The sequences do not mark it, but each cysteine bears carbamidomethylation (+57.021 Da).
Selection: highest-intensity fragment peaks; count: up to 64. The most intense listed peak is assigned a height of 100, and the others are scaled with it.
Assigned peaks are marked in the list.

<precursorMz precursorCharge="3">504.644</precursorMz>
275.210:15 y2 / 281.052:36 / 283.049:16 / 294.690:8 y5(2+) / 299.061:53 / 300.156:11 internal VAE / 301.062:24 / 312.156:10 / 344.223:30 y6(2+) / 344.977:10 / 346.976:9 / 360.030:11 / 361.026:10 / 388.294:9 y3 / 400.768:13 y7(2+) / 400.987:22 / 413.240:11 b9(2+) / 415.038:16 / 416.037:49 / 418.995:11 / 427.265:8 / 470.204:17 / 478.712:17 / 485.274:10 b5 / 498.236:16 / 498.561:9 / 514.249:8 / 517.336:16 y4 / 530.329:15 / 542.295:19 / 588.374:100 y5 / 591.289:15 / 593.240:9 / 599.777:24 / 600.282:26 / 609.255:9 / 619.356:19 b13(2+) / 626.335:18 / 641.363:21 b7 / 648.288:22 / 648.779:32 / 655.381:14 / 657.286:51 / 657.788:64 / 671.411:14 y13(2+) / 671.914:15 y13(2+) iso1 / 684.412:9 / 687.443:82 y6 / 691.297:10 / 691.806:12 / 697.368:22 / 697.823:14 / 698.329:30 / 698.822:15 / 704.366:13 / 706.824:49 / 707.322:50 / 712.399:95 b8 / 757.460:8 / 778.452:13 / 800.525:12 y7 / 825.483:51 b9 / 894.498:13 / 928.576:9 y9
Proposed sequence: GIDKAVGAIVAELKK (confident, 99%)
Chemical formula: C68H122N18O20
Bonds covered: 10 of 14
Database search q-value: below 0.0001
Stretches of unproven order: G1-I2, D3-A5

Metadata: The biological source of the sample is Myxococcus xanthus DK 1622. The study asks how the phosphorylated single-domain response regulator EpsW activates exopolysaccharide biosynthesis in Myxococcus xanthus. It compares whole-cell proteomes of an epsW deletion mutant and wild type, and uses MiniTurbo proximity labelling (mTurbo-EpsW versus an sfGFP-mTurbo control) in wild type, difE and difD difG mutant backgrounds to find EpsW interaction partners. Sample conditions: strain: DK1622 background; material: cells. Peptides were generated by digestion with trypsin. Acquisition: HCD on Orbitrap Exploris 480.